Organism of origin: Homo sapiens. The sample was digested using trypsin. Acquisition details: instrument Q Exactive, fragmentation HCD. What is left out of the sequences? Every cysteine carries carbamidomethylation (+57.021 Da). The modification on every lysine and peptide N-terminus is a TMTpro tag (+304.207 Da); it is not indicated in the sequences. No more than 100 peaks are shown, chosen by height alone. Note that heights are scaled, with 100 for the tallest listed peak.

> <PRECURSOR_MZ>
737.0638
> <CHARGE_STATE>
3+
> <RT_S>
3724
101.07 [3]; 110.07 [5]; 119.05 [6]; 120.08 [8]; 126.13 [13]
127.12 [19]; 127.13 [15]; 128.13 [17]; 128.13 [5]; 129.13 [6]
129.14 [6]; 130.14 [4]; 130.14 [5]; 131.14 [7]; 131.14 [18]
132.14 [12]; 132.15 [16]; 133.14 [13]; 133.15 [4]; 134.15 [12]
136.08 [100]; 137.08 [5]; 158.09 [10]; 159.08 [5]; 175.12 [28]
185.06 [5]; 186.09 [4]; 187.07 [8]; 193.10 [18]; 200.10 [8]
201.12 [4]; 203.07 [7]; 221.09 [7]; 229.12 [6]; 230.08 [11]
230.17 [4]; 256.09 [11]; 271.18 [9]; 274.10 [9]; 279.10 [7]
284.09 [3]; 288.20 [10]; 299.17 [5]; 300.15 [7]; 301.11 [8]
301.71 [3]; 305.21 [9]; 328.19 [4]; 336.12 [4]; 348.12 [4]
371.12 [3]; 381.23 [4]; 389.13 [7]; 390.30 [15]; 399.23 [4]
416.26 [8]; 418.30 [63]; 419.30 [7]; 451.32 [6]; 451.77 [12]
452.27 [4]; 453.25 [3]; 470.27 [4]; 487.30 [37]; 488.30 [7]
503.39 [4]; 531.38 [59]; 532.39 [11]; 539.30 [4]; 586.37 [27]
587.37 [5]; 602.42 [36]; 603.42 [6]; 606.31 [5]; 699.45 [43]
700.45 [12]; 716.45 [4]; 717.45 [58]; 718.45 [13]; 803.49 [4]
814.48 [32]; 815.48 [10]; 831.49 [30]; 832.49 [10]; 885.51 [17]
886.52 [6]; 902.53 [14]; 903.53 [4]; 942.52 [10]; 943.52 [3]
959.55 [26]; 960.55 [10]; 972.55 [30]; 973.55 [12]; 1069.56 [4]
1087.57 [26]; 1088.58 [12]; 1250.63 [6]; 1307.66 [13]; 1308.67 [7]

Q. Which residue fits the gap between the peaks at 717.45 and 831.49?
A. The gap equals 114.04 and corresponds to asparagine (N), which has a residue mass of 114.04.

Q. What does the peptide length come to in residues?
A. 18 amino acid residues.

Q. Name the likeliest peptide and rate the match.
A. IIADNAGYDSADLVAQLR [0.99]

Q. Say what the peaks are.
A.
* 136.08 = immonium Y
* 418.30 = b1
* 531.38 = b2
* 717.45 = b4
* 699.45 = y6
* 487.30 = y4
* 602.42 = b3
* 814.48 = y7
* 831.49 = b5
* 972.55 = y9
* 175.12 = y1
* 586.37 = y5
* 1087.57 = y10
* 959.55 = b7
* 127.12 = tag reporter
* 131.14 = tag reporter
* 193.10 = internal-GY-CO
* 128.13 = tag reporter
* 885.51 = y8
* 132.15 = tag reporter
* 390.30 = a1
* 127.13 = tag reporter
* 902.53 = b6
* 126.13 = tag reporter
* 718.45 = b4 iso1
* 133.14 = tag reporter
* 1307.66 = y12
* 1088.58 = y10 iso1
* 700.45 = y6 iso1
* 134.15 = tag reporter
* 132.14 = tag reporter
* 973.55 = y9 iso1
* 230.08 = internal-DN
* 256.09 = internal-DSA-H2O
* 532.39 = b2 iso1
* 288.20 = y2
* 942.52 = b7-NH3
* 815.48 = y7 iso1
* 832.49 = b5 iso1
* 158.09 = y1-NH3
* 960.55 = b7 iso1
* 271.18 = y2-NH3
* 274.10 = internal-DSA
* 305.21 = cleaved tag
* 416.26 = y3
* 301.11 = internal-ADN
* 200.10 = internal-AQ
* 187.07 = internal-AD
* 419.30 = b1 iso1
* 389.13 = internal-DSAD
* 131.14 = tag reporter
* 279.10 = internal-YD
* 300.15 = internal-IAD
* 1308.67 = y12 iso1
* 488.30 = y4 iso1
* 221.09 = internal-GY
* 203.07 = internal-DS
* 129.13 = tag reporter
* 603.42 = b3 iso1
* 229.12 = internal-DL
* 886.52 = y8 iso1
* 1250.63 = y11
* 129.14 = tag reporter
* 185.06 = internal-DS-H2O
* 587.37 = y5 iso1
* 128.13 = tag reporter
* 137.08 = immonium Y iso1
* 299.17 = internal-VAQ
* 130.14 = tag reporter
* 159.08 = internal-SA
* 803.49 = a5
* 328.19 = internal-DLV
* 470.27 = y4-NH3
* 130.14 = tag reporter
* 336.12 = internal-GYD
* 399.23 = y3-NH3
* 186.09 = internal-NA
* 903.53 = b6 iso1
* 1069.56 = y10-H2O
* 503.39 = a2
* 133.15 = tag reporter
* 201.12 = internal-DL-CO
* 101.07 = immonium Q
* 943.52 = b7-NH3 iso1

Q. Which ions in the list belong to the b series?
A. b1, b2, b3, b4, b5, b6 and b7.

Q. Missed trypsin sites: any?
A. None were missed.

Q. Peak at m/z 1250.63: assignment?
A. The peak at m/z 1250.63 comes from y11, that is, the last 11 residues (YDSADLVAQLR), charge 1+.

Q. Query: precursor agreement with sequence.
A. The theoretical m/z is 737.0643, which gives an error of -0.7 ppm.